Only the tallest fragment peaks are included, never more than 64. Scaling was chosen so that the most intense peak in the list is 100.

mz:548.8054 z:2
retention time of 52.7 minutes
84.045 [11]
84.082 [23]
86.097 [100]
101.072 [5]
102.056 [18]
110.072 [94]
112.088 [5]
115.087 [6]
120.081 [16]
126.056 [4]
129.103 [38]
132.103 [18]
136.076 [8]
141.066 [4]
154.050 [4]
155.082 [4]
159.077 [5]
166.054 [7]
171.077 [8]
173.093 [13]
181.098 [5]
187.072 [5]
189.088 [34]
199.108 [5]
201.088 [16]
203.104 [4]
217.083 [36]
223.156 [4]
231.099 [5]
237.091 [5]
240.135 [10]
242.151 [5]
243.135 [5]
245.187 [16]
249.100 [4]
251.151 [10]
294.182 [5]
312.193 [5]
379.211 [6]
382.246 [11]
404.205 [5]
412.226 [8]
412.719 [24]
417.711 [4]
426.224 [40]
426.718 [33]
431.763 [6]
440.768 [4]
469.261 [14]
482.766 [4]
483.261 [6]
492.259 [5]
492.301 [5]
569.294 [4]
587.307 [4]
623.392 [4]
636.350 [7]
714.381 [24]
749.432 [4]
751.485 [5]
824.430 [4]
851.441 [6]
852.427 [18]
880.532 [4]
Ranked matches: {"SEEKLQHLL": 0.99}
Modified residues: none
Formula: C48H81N13O16
Calculated mass: 1095.5924 Da
Error: +3.5 ppm
Matched intensity: 59%
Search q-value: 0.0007
Protein match: HMG domain-containing protein 3 (HMGXB3, Q12766)
Position in protein: 1007-1015
Measured neutral mass: 1095.596 Da
Ion assignments: y1 +L (132.103), y2 +L (245.187), y3 +H (382.246), y5 +LQ (623.392), y6 +K (751.485), y7 +E (880.532), y7^2 (440.768), b2 +SE (217.083), b5 +EKL (587.307), b7 +QH (852.427), b7^2 (426.718), b8^2 +L (483.261), y7-H2O^2 (431.763), b5-H2O (569.294), b7-H2O^2 (417.711), a2 (189.088), a7 (824.430), int HL-CO (223.156), int LQ (242.151), int HL (251.151), int LQH (379.211), Imm-E-H2O (84.045), Imm-K-NH3 (84.082), Imm-L/I (86.097), Imm-Q (101.072), Imm-E (102.056), Imm-H (110.072)

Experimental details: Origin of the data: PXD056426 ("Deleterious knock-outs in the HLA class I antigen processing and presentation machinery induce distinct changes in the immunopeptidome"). Source organism: Homo sapiens. Sample conditions: strain: HAP1; material: cultured cells; extract: HLA class I immunopeptides (W6/32 immunoprecipitation). A protease was not used on the sample before the peptides were measured. The measurements used Q Exactive HF as the mass spectrometer and HCD for fragmentation.